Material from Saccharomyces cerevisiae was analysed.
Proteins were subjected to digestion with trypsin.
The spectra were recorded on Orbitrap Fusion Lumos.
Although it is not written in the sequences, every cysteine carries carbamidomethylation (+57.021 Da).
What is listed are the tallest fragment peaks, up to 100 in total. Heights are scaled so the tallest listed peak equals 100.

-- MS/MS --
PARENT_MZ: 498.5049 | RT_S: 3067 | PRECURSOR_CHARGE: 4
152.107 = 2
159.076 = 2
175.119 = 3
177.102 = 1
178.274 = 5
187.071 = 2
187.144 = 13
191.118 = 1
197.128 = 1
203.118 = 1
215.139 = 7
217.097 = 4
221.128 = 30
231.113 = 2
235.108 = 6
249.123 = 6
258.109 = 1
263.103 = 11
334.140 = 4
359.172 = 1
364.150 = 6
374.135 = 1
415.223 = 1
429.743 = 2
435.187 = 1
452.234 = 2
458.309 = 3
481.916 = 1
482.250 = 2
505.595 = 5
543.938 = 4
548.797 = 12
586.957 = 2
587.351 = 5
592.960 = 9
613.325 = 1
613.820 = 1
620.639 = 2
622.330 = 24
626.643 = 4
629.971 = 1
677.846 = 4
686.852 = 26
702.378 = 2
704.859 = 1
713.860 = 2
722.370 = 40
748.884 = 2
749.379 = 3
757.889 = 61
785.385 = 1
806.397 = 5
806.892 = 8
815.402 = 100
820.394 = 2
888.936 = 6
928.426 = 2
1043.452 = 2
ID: ITFDAAEFTHRDELK(ac)R
Match confidence: 90%
PTMs: acetylation on K15
Molecular formula: C88H135N25O28
Matched intensity: 93%
Protein's organism: Saccharomyces cerevisiae
Explained peaks: [(159.076, "int(DA-CO)"), (175.119, "y1"), (187.071, "int(DA)"), (187.144, "a2"), (197.128, "b2-H2O"), (215.139, "b2"), (221.128, "int(TF-CO)"), (231.113, "int(TF-H2O)"), (235.108, "int(FD-CO)"), (249.123, "int(TF)"), (258.109, "int(DAA)"), (263.103, "int(FD)"), (334.140, "int(FDA)"), (364.150, "int(TFD)"), (415.223, "y9^3"), (429.743, "y6^2"), (435.187, "int(TFDA)"), (458.309, "y3"), (481.916, "y11^3"), (482.250, "y11^3 iso1"), (505.595, "y12^3"), (543.938, "y13^3"), (548.797, "y8^2"), (587.351, "y4"), (592.960, "y14^3"), (613.325, "y9-H2O^2"), (613.820, "y9-NH3^2"), (622.330, "y9^2"), (626.643, "y15^3"), (677.846, "y10-H2O^2"), (686.852, "y10^2"), (702.378, "y5"), (713.860, "y11-NH3^2"), (722.370, "y11^2"), (748.884, "y12-H2O^2"), (749.379, "y12-NH3^2"), (757.889, "y12^2"), (806.397, "y13-H2O^2"), (806.892, "y13-NH3^2"), (815.402, "y13^2"), (888.936, "y14^2")]